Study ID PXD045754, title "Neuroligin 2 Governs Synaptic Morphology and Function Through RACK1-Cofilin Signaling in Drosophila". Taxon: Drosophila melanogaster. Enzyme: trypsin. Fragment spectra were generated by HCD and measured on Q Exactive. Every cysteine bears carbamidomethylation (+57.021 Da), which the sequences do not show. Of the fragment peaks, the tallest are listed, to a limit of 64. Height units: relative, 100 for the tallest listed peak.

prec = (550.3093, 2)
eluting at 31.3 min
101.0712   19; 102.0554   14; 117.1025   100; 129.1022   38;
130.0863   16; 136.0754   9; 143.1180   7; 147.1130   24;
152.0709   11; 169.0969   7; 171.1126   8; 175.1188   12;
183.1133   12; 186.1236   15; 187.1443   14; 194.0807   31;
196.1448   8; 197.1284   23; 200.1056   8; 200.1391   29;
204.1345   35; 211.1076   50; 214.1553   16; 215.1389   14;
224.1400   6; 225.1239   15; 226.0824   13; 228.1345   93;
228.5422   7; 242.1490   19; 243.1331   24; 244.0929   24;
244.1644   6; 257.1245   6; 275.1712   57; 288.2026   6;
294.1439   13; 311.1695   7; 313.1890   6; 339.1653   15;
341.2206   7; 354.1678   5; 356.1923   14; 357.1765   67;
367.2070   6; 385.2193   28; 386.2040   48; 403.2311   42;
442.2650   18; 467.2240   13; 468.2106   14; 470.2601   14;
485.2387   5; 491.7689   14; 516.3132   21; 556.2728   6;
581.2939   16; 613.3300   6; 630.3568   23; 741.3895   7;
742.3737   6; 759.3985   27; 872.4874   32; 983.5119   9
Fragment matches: 147.11 -> y_1, 204.13 -> y_2, 275.17 -> y_3, 403.23 -> y_4, 516.31 -> y_5, 630.36 -> y_6, 759.40 -> y_7, 872.49 -> y_8, 228.13 -> b_2, 341.22 -> b_3, 470.26 -> b_4, 129.10 -> y_1-H2O, 130.09 -> y_1-NH3, 186.12 -> y_2-H2O, 385.22 -> y_4-H2O, 386.20 -> y_4-NH3, 613.33 -> y_6-NH3, 741.39 -> y_7-H2O, 742.37 -> y_7-NH3, 983.51 -> y_9-NH3, 491.77 -> y_9-H2O^2, 211.11 -> b_2-NH3, 200.14 -> a_2, 442.27 -> a_4, 214.16 -> QL-CO internal, 215.14 -> LE-CO internal, 225.12 -> LE-H2O internal, 226.08 -> EN-H2O internal, 242.15 -> QL internal, 243.13 -> LE internal, 244.09 -> EN internal, 257.12 -> QAG internal, 313.19 -> IQA internal, 339.17 -> LEN-H2O internal, 356.19 -> NIQ internal, 357.18 -> LEN internal, 485.24 -> QLEN internal, 101.07 -> Imm-Q, 102.06 -> Imm-E
Interpretation: VQLENIQAGK (99%)
Calculated mass: 1098.6033 Da; Precursor mass error: +0.7 ppm; Matched intensity: 72%; Cleavages seen: 8 of 9; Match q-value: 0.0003; Precursor neutral mass: 1098.604 Da; Residues the ladder does not order: V1-Q2